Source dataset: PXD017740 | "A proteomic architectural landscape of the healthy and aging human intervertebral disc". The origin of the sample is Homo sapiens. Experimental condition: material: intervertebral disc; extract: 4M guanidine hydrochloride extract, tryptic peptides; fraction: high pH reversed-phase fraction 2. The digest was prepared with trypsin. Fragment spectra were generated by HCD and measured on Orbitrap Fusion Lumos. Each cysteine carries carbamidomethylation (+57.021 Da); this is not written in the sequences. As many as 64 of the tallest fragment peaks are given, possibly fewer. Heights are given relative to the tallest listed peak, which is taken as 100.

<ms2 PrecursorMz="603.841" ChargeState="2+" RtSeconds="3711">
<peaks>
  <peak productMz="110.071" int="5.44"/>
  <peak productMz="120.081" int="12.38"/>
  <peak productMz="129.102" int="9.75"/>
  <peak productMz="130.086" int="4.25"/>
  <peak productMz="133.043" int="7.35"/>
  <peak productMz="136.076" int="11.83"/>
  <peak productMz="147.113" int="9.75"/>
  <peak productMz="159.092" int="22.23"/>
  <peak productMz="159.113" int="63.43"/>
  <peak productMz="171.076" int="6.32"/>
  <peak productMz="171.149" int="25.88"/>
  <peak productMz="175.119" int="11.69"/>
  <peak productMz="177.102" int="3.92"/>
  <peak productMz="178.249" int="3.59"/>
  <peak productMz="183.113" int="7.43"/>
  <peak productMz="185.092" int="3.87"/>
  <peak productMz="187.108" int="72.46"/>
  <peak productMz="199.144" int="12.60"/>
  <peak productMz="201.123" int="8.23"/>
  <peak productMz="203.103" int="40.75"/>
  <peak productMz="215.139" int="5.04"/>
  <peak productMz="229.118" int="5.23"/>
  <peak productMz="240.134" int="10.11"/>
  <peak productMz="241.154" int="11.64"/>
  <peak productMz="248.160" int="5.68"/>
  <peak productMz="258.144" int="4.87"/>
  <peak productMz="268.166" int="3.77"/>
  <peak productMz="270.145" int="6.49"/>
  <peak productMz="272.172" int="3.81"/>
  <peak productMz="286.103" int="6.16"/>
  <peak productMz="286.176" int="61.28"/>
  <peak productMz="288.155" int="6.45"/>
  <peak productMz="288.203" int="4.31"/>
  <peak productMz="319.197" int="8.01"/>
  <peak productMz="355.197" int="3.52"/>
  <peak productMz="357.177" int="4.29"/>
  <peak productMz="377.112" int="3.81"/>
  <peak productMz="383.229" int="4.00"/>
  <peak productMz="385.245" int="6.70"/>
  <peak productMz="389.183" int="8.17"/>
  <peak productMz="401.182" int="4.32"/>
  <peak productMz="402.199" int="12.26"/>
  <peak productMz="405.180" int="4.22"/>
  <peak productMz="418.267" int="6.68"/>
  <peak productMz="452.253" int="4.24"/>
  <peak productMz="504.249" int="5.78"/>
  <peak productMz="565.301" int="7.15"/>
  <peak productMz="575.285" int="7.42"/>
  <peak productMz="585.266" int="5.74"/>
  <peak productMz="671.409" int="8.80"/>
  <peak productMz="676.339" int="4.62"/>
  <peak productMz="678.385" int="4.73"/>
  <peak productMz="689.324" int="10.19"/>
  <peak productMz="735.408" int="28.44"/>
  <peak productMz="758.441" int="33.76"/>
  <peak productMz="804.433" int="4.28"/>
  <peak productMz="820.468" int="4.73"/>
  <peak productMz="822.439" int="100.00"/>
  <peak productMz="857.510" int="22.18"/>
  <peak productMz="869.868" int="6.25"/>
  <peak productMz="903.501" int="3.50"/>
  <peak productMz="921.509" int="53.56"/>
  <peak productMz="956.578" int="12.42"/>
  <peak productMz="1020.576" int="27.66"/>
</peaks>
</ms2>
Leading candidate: SVVVSGLM(+15.99)VATK
Match confidence: 99%
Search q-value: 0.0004 | Organism: Homo sapiens | Neutral mass: 1205.667 Da
Matched peaks: 129.102 [y1-H2O] | 130.086 [y1-NH3] | 147.113 [y1] | 159.113 [a2] | 171.149 [internal VV-CO] | 187.108 [b2] | 199.144 [internal VV] | 240.134 [internal SGL-H2O] | 248.160 [y2] | 258.144 [internal SGL] | 268.166 [b3-H2O] | 286.176 [b3] | 319.197 [y3] | 385.245 [b4] | 405.180 [internal SGLM(+15.99)] | 418.267 [y4] | 452.253 [y9-H2O^2+] | 565.301 [y5] | 671.409 [y7-CH4SO] | 678.385 [y6] | 735.408 [y7] | 758.441 [y8-CH4SO] | 804.433 [y8-H2O] | 822.439 [y8] | 857.510 [y9-CH4SO] | 903.501 [y9-H2O] | 921.509 [y9] | 956.578 [y10-CH4SO] | 1020.576 [y10]